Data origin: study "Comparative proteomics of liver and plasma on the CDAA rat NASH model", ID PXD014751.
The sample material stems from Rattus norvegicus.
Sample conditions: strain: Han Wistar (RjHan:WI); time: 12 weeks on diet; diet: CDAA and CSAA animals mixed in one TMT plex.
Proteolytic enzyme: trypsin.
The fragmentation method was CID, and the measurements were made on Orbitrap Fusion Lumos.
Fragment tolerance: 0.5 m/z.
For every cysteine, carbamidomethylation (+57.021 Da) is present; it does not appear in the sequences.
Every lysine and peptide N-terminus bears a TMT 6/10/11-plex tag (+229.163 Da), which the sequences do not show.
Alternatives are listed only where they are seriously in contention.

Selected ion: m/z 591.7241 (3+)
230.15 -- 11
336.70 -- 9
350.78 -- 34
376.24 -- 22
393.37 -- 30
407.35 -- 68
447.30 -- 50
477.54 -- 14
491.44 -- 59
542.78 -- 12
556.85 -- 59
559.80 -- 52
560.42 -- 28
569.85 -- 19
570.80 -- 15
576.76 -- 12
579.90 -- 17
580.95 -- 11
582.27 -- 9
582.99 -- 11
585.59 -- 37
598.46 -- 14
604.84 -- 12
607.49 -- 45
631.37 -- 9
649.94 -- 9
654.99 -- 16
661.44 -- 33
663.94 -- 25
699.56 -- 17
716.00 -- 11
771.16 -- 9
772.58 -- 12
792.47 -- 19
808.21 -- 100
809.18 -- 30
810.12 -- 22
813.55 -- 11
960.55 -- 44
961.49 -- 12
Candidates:
1. LKIPAMTIAK (0.99)
Modifications: only the fixed ones
Molecular formula: C74[13C]12H152N15[15N]3O18S
Calculated monoisotopic mass: 1772.1566 Da
Error: -3.5 ppm
Explained intensity: 55%
Cleavages seen: 8 of 9
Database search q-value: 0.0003
Precursor neutral mass: 1772.150 Da
Order not shown by the fragments: P4-A5
Matched peaks: 407.35 b3++, 556.85 b6++, 491.44 b5++, 447.30 y2, 607.49 b7++, 960.55 y7, 350.78 b2++, 661.44 y4, 560.42 y3, 663.94 b8++, 376.24 y1, 792.47 y5, 699.56 b9++, 654.99 b8-H2O++, 598.46 b7-H2O++, 961.49 y7 13C, 813.55 b3, 716.00 y9++